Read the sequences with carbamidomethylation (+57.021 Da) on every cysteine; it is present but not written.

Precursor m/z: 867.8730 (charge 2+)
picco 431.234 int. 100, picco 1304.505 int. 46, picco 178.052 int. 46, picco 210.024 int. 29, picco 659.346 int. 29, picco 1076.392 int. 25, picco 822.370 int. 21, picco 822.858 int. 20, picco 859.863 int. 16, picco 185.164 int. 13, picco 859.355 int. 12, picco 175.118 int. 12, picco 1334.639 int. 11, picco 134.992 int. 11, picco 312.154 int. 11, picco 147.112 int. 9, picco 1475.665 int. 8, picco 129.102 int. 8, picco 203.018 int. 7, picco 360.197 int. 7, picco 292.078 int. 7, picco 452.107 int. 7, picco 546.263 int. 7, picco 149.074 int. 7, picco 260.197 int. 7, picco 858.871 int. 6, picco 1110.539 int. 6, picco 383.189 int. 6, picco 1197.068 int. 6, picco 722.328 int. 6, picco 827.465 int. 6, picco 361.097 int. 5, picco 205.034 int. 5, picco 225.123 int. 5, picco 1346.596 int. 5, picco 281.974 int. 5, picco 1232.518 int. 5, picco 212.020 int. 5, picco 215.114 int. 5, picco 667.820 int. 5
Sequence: MCCLFINDLDAGAGR + a sodium ion in place of a proton (+21.982 Da) (site open) (90%)
Precursor neutral mass: 1733.731 Da
Peak assignments: 431.23 -> y5, 1304.51 -> b10, 659.35 -> y7, 1076.39 -> b8, 859.86 -> precursor-17(2+) 13C, 859.36 -> precursor-17(2+), 175.12 -> y1, 360.20 -> y4, 292.08 -> b2, 452.11 -> b3, 546.26 -> y6, 858.87 -> precursor-18(2+), 722.33 -> y13(2+), 215.11 -> y2-17

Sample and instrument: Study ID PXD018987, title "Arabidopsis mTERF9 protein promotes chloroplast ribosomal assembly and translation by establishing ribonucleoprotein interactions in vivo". The sample was prepared from Arabidopsis thaliana. Cleavage enzyme: trypsin. Which instrument? Q Exactive.